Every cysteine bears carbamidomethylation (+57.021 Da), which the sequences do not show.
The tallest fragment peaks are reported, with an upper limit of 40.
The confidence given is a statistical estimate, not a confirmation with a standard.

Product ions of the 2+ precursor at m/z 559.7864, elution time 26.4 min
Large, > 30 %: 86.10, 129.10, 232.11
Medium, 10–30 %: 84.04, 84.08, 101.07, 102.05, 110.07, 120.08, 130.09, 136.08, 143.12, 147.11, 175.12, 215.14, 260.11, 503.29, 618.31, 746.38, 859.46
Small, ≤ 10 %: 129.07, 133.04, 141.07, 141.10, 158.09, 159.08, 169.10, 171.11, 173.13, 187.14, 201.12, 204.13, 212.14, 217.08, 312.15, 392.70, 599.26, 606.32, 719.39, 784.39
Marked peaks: {"y1": 175.12, "y5": 503.29, "y6": 618.31, "y7": 746.38, "y8": 859.46, "b2": 260.11, "y1-NH3": 158.09, "a1": 133.04, "a2": 232.11, "AG internal": 129.07, "DT internal": 217.08, "imm(Q-NH3)": 84.04, "imm(L/I)": 86.10, "imm(Q)": 101.07}
Peptide: CVLQDTAGVR
Match confidence: 0.99
Formula: C45H79N15O16S | Calculated monoisotopic mass: 1117.5550 Da | Mass error: +2.9 ppm | Protein match: TrmE-type G domain-containing protein (PHATRDRAFT_bd1812, B7S473) | Residues: 395-404 | Organism: Phaeodactylum tricornutum | Observed mass: 1117.558 Da | Order not fixed by the main ion series: C1-V2, T6-V9

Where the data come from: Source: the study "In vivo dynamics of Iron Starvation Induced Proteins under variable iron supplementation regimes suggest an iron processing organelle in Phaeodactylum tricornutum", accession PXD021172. The sample was taken from Phaeodactylum tricornutum. Sample conditions: material: cells. The proteins underwent trypsin digestion. Spectrometer: Q Exactive Plus.